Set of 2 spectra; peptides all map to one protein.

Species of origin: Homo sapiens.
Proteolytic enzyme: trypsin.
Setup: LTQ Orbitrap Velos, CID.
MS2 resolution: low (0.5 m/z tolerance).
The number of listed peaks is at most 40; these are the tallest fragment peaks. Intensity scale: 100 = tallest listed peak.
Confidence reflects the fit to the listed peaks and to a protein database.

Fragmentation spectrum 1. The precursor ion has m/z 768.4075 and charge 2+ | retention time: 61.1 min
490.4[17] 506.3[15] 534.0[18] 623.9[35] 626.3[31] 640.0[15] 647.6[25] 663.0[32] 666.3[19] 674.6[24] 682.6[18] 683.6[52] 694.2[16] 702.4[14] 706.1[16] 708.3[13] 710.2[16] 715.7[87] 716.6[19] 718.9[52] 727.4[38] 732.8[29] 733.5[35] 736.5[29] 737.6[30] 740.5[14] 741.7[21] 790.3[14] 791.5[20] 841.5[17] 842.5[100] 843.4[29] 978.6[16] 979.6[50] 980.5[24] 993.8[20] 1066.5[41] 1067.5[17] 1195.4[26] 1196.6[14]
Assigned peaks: {"626.3": "y5", "842.5": "y7 +SE", "979.6": "y8 +H", "490.4": "y8++", "1066.5": "y9 +S", "534.0": "y9++", "1195.4": "y10 +E", "683.6": "y12++ +GI", "718.9": "y13++ +A", "694.2": "b7", "843.4": "y7 isotope", "980.5": "y8 isotope", "1067.5": "y9 isotope", "1196.6": "y10 isotope"}
Putative IDs:
  VAGIESHSELQISR[Label:13C(6)15N(4)] [99%]

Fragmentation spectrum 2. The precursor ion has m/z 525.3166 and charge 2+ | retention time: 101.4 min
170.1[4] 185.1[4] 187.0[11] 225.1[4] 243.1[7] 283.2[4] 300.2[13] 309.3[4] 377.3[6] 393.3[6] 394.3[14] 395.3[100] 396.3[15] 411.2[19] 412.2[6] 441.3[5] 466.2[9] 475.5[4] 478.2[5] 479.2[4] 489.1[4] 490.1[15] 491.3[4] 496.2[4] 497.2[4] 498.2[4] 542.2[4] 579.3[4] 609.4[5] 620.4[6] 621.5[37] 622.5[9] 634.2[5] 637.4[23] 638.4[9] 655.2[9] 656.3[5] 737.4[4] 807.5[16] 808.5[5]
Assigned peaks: {"185.1": "y1 +R[Label:13C(6)15N(4)]", "395.3": "y3 +PL", "621.5": "y5 +LI", "807.5": "y7 +GE", "243.1": "b2 +EL", "300.2": "b3 +G", "542.2": "b5 +EL", "377.3": "y3-H2O", "225.1": "b2-H2O", "283.2": "b3-NH3", "411.2": "b4-H2O", "637.4": "b6-H2O", "396.3": "y3 isotope", "412.2": "b4-H2O isotope", "622.5": "y5 isotope", "638.4": "b6-H2O isotope", "808.5": "y7 isotope"}
Putative IDs:
  ELGELIPLR[Label:13C(6)15N(4)] [99%]

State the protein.
Nuclear mitotic apparatus protein 1 (NUMA1, Q14980).